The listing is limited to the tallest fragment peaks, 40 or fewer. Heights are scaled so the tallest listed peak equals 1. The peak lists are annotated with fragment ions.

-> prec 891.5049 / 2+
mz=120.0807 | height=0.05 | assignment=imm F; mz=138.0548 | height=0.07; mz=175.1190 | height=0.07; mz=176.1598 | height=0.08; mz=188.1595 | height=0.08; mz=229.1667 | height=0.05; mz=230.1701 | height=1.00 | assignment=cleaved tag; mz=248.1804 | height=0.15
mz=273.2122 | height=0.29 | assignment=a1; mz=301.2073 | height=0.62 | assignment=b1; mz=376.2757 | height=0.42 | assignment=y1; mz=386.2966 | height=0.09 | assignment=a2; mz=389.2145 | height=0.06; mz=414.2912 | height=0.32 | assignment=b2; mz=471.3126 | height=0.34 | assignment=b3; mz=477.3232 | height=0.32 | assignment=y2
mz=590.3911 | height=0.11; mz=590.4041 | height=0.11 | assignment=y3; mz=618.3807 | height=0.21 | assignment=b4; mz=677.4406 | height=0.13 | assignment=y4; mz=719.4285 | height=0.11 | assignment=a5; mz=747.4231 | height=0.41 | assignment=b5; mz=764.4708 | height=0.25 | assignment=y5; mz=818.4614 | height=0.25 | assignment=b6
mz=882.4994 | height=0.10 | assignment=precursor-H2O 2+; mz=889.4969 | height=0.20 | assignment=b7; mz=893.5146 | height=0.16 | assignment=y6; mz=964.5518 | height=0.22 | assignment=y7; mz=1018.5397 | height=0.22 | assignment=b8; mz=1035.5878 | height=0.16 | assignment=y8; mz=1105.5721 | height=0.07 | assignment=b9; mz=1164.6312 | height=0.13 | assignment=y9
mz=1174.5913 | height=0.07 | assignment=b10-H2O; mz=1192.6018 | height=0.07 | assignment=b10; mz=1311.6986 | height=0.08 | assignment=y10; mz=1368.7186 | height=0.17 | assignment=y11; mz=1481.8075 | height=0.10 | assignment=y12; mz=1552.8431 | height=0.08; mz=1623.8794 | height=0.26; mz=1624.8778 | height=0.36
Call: [+229.1629]-ALGFEAAESSLTK[+229.1629] (confidence 0.99)
Modifications: a TMT 6/10/11-plex tag on the N-terminus and a TMT 6/10/11-plex tag on K13
Monoisotopic mass: 1780.9977 Da
Bond coverage: 12 of 12
Protein: BPI fold-containing family B member 1 (BPIFB1, Q8TDL5)
Measured neutral mass: 1780.995 Da

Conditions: Biological source: Homo sapiens. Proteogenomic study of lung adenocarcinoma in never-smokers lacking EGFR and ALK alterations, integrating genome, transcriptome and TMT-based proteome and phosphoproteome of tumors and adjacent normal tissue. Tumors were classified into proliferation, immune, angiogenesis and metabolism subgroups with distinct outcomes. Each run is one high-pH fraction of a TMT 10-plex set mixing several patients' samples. Recorded for this sample: material: lung tissue; clinical group: never-smoker lung adenocarcinoma without EGFR or ALK alteration; extract: tryptic peptides, high-pH reversed-phase fraction, global proteome; fraction: 23. Digestion: trypsin. Fragmentation by HCD; spectra measured on Q Exactive.